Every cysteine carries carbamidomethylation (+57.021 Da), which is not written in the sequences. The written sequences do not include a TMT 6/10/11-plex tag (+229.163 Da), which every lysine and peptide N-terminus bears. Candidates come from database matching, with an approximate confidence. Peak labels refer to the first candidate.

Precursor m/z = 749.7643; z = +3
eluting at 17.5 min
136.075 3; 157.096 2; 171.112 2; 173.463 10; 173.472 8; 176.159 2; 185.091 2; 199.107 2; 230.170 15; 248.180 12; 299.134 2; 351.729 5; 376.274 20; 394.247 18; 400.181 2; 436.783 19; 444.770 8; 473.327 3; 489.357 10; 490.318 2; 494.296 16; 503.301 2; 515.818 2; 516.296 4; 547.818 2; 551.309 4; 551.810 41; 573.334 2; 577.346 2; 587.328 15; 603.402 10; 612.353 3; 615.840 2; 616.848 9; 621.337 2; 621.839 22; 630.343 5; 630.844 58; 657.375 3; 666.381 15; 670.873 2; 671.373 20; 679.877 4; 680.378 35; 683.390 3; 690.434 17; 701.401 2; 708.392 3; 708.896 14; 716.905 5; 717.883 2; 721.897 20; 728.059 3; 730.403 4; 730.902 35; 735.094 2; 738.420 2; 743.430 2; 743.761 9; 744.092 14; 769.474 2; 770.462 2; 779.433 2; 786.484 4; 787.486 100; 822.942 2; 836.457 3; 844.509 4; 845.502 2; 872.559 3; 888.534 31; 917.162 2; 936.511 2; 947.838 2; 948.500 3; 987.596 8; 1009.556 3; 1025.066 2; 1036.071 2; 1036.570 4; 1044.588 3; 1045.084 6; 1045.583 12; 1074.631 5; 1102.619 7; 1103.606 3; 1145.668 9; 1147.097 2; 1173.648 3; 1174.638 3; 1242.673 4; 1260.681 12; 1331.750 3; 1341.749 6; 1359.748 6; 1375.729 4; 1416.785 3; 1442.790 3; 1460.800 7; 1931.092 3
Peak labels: {"376.274": "y1", "489.357": "y2", "603.402": "y3", "690.434": "y4", "787.486": "y5", "394.247": "y5++", "888.534": "y6", "444.770": "y6++", "1074.631": "y8", "1145.668": "y9", "573.334": "y9++", "1375.729": "y11", "872.559": "b4", "436.783": "b4++", "494.296": "b5++", "1102.619": "b6", "551.810": "b6++", "1173.648": "b7", "587.328": "b7++", "1260.681": "b8", "630.844": "b8++", "1359.748": "b9", "680.378": "b9++", "1460.800": "b10", "730.902": "b10++", "779.433": "b11++", "822.942": "b12++", "936.511": "b14++", "769.474": "y5-H2O", "770.462": "y5-NH3", "1242.673": "b8-H2O", "621.839": "b8-H2O++", "1341.749": "b9-H2O", "671.373": "b9-H2O++", "1442.790": "b10-H2O", "721.897": "b10-H2O++", "1331.750": "a9", "743.761": "parent-H2O+++", "744.092": "parent-NH3+++", "157.096": "internal PS-CO", "171.112": "internal GL", "185.091": "internal PS", "199.107": "internal TP", "299.134": "internal PSN", "400.181": "internal TPSN", "230.170": "cleaved tag"}
Call: KGLDDDASVTPSNLK (0.99)
Calculated mass: 2246.2727 Da | Matched intensity: 74% | Backbone bonds with an ion: 11 of 14 | Source protein: Hydrolase-like protein (CTHT_0016580, G0S2A8) | Protein positions: 590-604 | Protein's organism: Chaetomium thermophilum | Neutral mass: 2246.271 Da | Stretches of unproven order: K1-D4

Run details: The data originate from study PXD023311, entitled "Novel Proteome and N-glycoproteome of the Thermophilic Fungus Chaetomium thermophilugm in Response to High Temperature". organism=Thermochaetoides thermophila. Experimental condition: strain: CGMCC 3.17990; material: mycelium; medium: CCM medium; time: 3 days growth; temperature: 30, 50 and 55 °C mixed in one TMT set; fraction: 17. The digest was prepared with trypsin. Instrument and fragmentation method: Q Exactive Plus, HCD.